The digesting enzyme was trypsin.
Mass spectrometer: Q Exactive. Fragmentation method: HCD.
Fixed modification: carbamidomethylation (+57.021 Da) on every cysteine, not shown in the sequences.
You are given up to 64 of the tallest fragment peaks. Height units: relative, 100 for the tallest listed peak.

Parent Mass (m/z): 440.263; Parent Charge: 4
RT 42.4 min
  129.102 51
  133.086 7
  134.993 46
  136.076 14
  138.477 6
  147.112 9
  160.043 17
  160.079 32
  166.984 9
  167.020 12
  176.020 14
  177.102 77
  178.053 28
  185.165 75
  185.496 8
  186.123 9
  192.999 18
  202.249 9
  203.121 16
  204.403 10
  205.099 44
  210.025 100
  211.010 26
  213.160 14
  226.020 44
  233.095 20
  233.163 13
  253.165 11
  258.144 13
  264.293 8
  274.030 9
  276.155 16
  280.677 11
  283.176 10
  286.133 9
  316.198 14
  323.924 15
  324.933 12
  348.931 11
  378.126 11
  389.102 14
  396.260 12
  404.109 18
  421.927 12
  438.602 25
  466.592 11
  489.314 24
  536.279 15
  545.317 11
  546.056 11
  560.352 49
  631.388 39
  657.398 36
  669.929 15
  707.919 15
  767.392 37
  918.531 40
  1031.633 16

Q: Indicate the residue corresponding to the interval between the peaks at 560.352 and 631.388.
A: With a residue mass of 71.037, alanine (A) matches the gap of 71.036.

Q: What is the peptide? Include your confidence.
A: LVMTPGKISSLAASVRK (99%)

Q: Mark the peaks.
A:
mz,ion
129.102,y1-H2O
147.112,y1
185.165,a2
213.160,b2
258.144,int(ASV)
280.677,y5^2+
283.176,int(PGK)
316.198,y6^2+
396.260,int(PGKI)
438.602,y13^3+
489.314,y4
560.352,y5
631.388,y6
657.398,y13^2+
707.919,y14^2+
918.531,y9

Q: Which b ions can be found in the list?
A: b2.